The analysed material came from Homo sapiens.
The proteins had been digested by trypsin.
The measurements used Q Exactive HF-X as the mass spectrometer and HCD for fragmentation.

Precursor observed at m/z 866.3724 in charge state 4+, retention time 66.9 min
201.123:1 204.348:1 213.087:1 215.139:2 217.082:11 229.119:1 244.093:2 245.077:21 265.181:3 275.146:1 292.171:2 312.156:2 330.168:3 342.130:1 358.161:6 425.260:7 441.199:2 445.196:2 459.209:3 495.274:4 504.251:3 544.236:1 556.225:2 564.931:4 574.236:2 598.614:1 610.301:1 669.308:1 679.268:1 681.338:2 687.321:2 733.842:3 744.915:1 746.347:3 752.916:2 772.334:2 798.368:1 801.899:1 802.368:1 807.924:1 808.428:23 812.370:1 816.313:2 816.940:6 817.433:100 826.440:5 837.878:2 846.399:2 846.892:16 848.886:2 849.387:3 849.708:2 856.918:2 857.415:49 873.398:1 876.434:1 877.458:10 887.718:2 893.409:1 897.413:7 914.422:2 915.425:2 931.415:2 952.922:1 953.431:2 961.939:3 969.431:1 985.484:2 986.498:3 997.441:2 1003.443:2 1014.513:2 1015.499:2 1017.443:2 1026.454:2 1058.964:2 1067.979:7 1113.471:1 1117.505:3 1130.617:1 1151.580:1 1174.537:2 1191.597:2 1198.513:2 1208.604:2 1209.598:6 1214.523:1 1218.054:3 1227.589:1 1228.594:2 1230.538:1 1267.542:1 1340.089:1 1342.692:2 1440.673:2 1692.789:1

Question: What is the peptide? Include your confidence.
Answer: {"DELTDLDQSNVT[Phospho]EETPEGEEHHPVADTENK[Label:2H(4)]": "98%"}

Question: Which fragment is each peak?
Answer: {"a2": 217.082, "b2": 245.077, "y2": 265.181, "a3": 330.168, "b3": 358.161, "b4-H2O": 441.199, "int. TDLD": 445.196, "b4": 459.209, "y4": 495.274, "b5-H2O": 556.225, "y15(3+)": 564.931, "b5": 574.236, "y16(3+)": 598.614, "y5": 610.301, "b6-H2O": 669.308, "int. PEGEEH": 679.268, "y6": 681.338, "b6": 687.321, "y13(2+)": 733.842, "y14(2+)": 798.368, "y15-H2O(2+)": 837.878, "y15(2+)": 846.892, "y8": 877.458, "y23(3+)": 887.718, "y16(2+)": 897.413, "y17-H2O(2+)": 952.922, "y17-NH3(2+)": 953.431, "y17(2+)": 961.939, "y9": 1014.513, "b9": 1017.443, "y18(2+)": 1026.454, "y19-H3PO4(2+)": 1067.979, "b10-H2O": 1113.471, "y20-H3PO4(2+)": 1117.505, "y10": 1151.580, "y21-H3PO4(2+)": 1174.537, "y21-H2O(2+)": 1214.523, "y22-H3PO4(2+)": 1218.054, "b11": 1230.538, "y15": 1692.789}

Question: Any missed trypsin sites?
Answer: Zero missed sites.

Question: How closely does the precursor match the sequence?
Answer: The m/z should be 866.3715 in theory, so the error is +1.0 ppm.

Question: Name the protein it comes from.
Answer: Isoform 3 of SERPINE1 mRNA-binding protein 1 (SERBP1, Q8NC51-3), residues 229 to 258.

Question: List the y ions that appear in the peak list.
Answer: y2, y4, y5, y6, y8, y9, y10, y13, y14, y15, y16, y17, y18 and y23.